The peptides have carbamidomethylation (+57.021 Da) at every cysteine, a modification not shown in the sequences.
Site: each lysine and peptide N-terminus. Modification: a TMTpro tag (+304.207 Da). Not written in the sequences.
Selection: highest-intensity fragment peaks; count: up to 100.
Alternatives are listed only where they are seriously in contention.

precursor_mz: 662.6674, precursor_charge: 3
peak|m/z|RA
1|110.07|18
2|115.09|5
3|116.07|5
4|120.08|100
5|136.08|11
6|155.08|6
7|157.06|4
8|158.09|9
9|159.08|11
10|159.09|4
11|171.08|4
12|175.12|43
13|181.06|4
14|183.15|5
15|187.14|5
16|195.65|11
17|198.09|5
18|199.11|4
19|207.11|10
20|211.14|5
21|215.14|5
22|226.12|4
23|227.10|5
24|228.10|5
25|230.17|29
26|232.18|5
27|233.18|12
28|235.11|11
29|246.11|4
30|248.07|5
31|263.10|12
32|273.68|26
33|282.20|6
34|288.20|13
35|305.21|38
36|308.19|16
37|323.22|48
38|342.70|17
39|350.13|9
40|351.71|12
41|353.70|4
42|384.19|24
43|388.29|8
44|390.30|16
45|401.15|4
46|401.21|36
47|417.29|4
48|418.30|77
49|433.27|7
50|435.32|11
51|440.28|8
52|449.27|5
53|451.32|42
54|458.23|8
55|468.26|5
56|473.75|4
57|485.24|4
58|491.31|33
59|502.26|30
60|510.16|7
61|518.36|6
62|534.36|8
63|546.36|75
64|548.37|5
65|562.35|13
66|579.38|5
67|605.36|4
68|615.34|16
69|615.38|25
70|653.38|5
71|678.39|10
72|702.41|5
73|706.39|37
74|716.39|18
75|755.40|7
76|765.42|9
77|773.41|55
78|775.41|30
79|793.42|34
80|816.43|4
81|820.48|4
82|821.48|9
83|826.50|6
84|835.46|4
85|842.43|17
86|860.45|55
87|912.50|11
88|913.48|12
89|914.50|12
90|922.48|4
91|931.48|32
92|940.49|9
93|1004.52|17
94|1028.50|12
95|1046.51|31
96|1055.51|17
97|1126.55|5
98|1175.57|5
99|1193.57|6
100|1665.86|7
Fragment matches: 175.12 -> y1 +R; 401.21 -> y3 +PE; 502.26 -> y4 +T; 615.34 -> y5 +L; 716.39 -> y6 +T; 773.41 -> y7 +G; 860.45 -> y8 +S; 931.48 -> y9 +A; 1046.51 -> y10 +D; 1193.57 -> y11 +F; 418.30 -> b1 +I; 546.36 -> b2 +Q; 706.39 -> b3 +C; 793.42 -> b4 +S; 940.49 -> b5 +F; 1055.51 -> b6 +D; 1126.55 -> b7 +A; 158.09 -> y1-17; 384.19 -> y3-17; 485.24 -> y4-17; 755.40 -> y7-18; 842.43 -> y8-18; 913.48 -> y9-18; 1028.50 -> y10-18; 1175.57 -> y11-18; 775.41 -> b4-18; 922.48 -> b5-18; 390.30 -> a1; 518.36 -> a2; 678.39 -> a3; 765.42 -> a4; 912.50 -> a5; 159.08 -> int. AS; 187.14 -> int. TL-28; 199.11 -> int. TP; 207.11 -> int. SF-28; 215.14 -> int. TL; 227.10 -> int. PE; 228.10 -> int. SGT-18; 235.11 -> int. SF; 246.11 -> int. SGT; 248.07 -> int. CS; 263.10 -> int. FD; 350.13 -> int. SFD; 510.16 -> int. CSFD; 120.08 -> imm. F; 305.21 -> whole tag
Match: IQCSFDASGTLTPER (confident, 99%)
Modified residues: only the fixed ones; Calculated monoisotopic mass: 1984.9849 Da; Mass error: -2.3 ppm; Bond coverage: 13 of 14; Source protein: Olfactomedin-like protein 3 (OLFML3, Q9NRN5); Protein's organism: Homo sapiens; Neutral mass: 1984.980 Da; Stretches of unproven order: P13-E14

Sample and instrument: Sampled organism(s): Homo sapiens. Digestion of the proteins employed trypsin. Tandem mass spectra were obtained on Orbitrap Exploris 480 by means of HCD fragmentation.